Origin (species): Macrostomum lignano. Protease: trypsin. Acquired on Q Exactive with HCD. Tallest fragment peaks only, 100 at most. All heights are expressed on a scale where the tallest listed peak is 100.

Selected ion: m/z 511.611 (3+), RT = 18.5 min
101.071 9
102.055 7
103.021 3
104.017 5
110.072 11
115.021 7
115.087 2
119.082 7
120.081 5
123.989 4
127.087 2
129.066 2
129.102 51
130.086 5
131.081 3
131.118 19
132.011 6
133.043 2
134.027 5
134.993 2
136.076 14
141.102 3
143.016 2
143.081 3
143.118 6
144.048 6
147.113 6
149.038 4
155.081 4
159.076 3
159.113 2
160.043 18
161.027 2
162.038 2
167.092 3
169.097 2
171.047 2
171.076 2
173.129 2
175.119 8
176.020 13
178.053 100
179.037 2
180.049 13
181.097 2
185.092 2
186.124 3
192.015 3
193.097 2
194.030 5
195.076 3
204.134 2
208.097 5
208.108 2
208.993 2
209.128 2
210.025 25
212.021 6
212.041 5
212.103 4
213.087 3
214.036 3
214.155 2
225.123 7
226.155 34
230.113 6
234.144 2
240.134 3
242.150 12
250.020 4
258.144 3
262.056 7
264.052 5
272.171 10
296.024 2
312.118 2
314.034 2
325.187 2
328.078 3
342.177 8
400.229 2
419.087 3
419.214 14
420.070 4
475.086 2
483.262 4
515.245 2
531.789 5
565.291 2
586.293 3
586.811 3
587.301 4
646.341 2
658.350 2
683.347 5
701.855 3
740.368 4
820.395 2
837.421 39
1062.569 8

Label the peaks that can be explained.
* 175.119 = y1
* 272.171 = y2
* 400.229 = y3
* 586.293 = y5
* 683.347 = y6
* 342.177 = y6 2+
* 740.368 = y7
* 837.421 = y8
* 419.214 = y8 2+
* 483.262 = y9 2+
* 1062.569 = y10
* 531.789 = y10 2+
* 646.341 = y12 2+
* 242.150 = b2
* 820.395 = y8-NH3
* 586.811 = y11-H2O 2+
* 587.301 = y11-NH3 2+
* 701.855 = y13-NH3 2+
* 225.123 = b2-NH3
* 325.187 = b3-H2O
* 214.155 = a2
* 212.103 = internal-GPG
* 101.071 = Imm-Q
* 102.055 = Imm-E

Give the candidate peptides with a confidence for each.
LQTQPKPGPGEQPR [0.99]

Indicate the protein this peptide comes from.
Mitochondrial carnitine/acylcarnitine carrier protein (BOX15_Mlig016588g1, A0A267H7M5), residues 56 to 69 (not unique: other genes encoding it, 3).